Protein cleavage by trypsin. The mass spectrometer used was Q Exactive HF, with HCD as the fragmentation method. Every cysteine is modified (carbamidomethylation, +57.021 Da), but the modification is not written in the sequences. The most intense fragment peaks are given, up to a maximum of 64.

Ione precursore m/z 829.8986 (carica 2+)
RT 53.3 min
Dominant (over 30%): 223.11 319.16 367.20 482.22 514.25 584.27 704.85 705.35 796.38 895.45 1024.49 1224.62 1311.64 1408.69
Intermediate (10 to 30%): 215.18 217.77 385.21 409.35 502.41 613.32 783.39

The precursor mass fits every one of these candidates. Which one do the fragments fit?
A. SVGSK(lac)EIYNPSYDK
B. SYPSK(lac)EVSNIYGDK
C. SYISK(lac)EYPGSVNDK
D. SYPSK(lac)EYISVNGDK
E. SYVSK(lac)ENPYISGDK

SYPSK(lac)EVSNIYGDK, listed as B. Per candidate, the matched b and y ions number 0 for A, 9 for B, 2 for C, 7 for D and 3 for E.

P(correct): 90%
Peak labels: 223.11: a2 | 319.16: y3 | 367.20: internal PSK(lac)-H2O | 385.21: internal PSK(lac) | 482.22: y4 | 514.25: internal PSK(lac)E | 613.32: internal PSK(lac)EV | 704.85: y12++ | 705.35: y12++ M+1 | 796.38: y7 | 895.45: y8 | 1024.49: y9 | 1224.62: y10 | 1311.64: y11 | 1408.69: y12